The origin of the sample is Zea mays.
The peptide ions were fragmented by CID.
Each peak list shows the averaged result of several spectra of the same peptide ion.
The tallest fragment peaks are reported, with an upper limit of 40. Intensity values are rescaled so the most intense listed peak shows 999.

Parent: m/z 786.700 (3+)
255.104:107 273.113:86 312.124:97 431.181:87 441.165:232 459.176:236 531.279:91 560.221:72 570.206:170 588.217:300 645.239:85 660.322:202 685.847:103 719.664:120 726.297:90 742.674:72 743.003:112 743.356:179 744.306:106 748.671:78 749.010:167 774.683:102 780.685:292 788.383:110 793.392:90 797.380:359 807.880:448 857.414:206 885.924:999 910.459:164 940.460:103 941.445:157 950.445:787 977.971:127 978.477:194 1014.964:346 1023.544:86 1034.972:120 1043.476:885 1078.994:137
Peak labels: 255.104 is b4-H2O, 273.113 is b4, 312.124 is b5-H2O, 431.181 is a6, 441.165 is b6-H2O, 459.176 is b6, 531.279 is y4, 560.221 is a7, 570.206 is b7-H2O, 588.217 is b7, 645.239 is b8, 660.322 is y5, 685.847 is y11(2+), 719.664 is y19(3+), 726.297 is b9-H2O, 743.356 is y12(2+), 744.306 is b9, 748.671 is y20(3+), 749.010 is y20(3+)+i, 780.685 is parent-H2O(3+), 797.380 is y6, 807.880 is y13(2+), 857.414 is y14(2+), 885.924 is y15(2+), 910.459 is y7, 941.445 is y16-H2O(2+), 950.445 is y16(2+), 1014.964 is y17(2+), 1023.544 is y8, 1034.972 is y18-NH3(2+), 1043.476 is y18(2+), 1078.994 is y19(2+)
Candidate peptides: {"GGSAGEEGVEDAFELLHEINER": "99%"}
Calculated mass: 2357.0771 Da
Explained intensity: 89%
Bond coverage: 15 of 21